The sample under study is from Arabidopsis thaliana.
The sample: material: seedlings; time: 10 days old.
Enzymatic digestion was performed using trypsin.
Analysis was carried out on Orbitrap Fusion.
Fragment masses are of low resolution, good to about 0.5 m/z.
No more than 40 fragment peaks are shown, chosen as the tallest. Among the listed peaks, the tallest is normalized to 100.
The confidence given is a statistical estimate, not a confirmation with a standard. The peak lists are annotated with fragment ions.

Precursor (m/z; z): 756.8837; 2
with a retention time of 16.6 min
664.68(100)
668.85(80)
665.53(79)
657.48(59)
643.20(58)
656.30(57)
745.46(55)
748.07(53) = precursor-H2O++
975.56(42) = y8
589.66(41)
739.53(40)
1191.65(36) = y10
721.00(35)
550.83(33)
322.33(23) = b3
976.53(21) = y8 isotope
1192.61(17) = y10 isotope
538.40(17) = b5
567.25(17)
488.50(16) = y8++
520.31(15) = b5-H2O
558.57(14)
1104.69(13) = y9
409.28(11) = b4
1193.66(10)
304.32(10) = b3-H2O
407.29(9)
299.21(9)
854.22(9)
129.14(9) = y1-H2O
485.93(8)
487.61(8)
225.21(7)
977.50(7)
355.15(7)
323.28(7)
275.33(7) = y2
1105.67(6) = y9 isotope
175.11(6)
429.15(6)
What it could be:
  AIHSEPNFRGEQK, probability 0.99
Modifications: none | Elemental formula: C65H101N21O21 | Theoretical neutral mass: 1511.7481 Da | Intensity explained: 28% | Bonds covered: 4 of 12 | Precursor neutral mass: 1511.753 Da | Order not shown by the fragments: A1-H3, P6-E11, Q12-K13